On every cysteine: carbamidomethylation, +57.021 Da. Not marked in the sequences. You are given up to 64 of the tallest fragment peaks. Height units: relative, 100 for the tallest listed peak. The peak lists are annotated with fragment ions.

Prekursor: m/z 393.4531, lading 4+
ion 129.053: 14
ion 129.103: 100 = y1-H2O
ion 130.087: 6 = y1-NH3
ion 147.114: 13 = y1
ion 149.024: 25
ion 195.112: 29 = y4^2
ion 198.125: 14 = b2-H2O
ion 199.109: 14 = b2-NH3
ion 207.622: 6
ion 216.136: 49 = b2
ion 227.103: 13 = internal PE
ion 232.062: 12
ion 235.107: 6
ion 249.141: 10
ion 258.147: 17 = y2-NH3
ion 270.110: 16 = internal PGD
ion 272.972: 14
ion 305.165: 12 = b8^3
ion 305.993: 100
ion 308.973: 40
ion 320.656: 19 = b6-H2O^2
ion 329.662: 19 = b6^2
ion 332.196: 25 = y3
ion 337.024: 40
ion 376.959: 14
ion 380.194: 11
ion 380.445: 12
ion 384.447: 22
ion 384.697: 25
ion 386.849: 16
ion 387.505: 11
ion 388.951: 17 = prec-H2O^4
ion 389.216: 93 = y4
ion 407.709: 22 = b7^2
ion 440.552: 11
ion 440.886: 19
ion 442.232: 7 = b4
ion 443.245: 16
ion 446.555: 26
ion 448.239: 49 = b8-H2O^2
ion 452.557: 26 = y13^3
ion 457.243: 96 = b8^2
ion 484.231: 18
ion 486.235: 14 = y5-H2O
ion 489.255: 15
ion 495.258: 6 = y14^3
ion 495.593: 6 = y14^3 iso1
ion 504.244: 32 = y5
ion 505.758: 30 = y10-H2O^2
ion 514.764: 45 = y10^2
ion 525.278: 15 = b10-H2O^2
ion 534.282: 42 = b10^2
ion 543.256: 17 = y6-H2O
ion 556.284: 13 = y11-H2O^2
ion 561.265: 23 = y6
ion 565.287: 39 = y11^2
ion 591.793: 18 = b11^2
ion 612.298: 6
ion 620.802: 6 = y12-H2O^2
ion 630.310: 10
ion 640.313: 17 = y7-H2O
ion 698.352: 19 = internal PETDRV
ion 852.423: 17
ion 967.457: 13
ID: SKPETDRVPGDGGQK (99%)
Modified residues: none
Formula: C64H107N21O25
Intensity explained: 65%
Cleavages seen: 12 of 14
Taxon: Homo sapiens

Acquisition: Source species: Homo sapiens. Fragmentation technique: HCD.